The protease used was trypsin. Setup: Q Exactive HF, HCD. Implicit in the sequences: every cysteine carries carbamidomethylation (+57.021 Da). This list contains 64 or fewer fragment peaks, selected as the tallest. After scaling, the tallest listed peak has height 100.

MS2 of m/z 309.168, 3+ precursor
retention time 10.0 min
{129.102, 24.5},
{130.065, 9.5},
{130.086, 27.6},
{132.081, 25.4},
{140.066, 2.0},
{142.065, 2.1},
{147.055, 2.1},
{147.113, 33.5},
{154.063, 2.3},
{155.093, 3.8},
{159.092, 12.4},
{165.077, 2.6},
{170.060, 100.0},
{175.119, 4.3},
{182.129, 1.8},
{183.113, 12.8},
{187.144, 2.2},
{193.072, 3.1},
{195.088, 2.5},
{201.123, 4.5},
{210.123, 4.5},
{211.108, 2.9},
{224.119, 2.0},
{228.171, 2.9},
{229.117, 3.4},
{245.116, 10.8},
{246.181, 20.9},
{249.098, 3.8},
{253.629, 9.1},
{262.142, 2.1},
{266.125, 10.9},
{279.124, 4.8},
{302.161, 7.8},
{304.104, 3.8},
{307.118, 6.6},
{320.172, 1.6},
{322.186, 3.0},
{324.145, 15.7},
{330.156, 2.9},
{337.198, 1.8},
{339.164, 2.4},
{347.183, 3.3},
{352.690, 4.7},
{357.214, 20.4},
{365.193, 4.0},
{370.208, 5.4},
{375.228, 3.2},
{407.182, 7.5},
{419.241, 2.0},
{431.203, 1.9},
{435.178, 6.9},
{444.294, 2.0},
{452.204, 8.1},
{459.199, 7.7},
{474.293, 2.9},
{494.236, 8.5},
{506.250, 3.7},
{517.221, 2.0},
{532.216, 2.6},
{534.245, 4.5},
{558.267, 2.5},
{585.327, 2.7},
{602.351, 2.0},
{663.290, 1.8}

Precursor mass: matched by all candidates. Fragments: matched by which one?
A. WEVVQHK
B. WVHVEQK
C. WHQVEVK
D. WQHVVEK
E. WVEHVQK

Option: C; peptide: WHQVEVK.

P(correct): 99%
Identified fragments:
y1	147.11
y2	246.18
y3	375.23
y4	474.29
y5	602.35
y6^2	370.21
b2	324.15
b3	452.20
y1-H2O	129.10
y1-NH3	130.09
y2-H2O	228.17
y3-H2O	357.21
y5-NH3	585.33
b3-NH3	435.18
b4-NH3	534.25
b5-NH3	663.29
int HQV	365.19
int HQVE	494.24
immonium W	159.09